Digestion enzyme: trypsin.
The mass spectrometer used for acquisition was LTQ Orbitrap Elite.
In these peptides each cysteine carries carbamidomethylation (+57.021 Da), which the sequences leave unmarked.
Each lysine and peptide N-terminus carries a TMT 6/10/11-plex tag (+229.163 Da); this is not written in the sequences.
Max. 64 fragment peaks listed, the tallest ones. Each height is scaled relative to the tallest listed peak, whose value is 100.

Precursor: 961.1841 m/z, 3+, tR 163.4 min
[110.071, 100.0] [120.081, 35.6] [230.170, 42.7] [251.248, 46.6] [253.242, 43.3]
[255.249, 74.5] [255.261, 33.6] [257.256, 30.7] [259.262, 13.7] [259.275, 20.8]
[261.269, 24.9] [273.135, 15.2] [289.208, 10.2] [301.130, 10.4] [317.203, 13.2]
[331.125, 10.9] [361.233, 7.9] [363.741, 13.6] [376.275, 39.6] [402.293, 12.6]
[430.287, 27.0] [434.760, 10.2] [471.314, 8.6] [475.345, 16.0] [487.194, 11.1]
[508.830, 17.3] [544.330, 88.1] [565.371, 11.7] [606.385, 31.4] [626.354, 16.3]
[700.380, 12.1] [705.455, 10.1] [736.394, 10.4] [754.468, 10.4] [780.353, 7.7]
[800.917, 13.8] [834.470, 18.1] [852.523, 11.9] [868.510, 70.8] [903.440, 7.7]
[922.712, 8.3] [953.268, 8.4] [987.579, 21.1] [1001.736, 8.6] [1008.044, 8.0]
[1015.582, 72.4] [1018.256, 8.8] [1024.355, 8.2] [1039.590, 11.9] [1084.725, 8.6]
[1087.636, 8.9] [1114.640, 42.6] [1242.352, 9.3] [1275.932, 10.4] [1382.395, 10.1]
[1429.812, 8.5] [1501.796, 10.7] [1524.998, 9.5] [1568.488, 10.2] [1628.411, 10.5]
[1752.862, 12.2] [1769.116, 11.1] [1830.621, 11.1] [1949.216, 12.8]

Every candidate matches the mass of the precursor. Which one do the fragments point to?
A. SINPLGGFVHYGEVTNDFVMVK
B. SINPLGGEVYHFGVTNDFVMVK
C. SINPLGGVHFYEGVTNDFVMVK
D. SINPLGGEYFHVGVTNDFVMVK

A, peptide SINPLGGFVHYGEVTNDFVMVK. Matched fragment ions of the b and y series: 15 for A, 11 for B, 12 for C and 11 for D.

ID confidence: 0.99
Explained peaks: 110.071 = H immonium, 120.081 = F immonium, 230.170 = cleaved tag, 273.135 = internal HY-CO, 289.208 = a1, 301.130 = internal HY, 317.203 = b1, 331.125 = internal TND, 376.275 = y1, 402.293 = a2, 430.287 = b2, 475.345 = y2, 487.194 = internal HYGE, 544.330 = b3, 606.385 = y3, 626.354 = b10^2, 705.455 = y4, 736.394 = b12^2, 754.468 = b5, 800.917 = b13^2, 852.523 = y5, 868.510 = b7, 987.579 = a8, 1015.582 = b8, 1114.640 = b9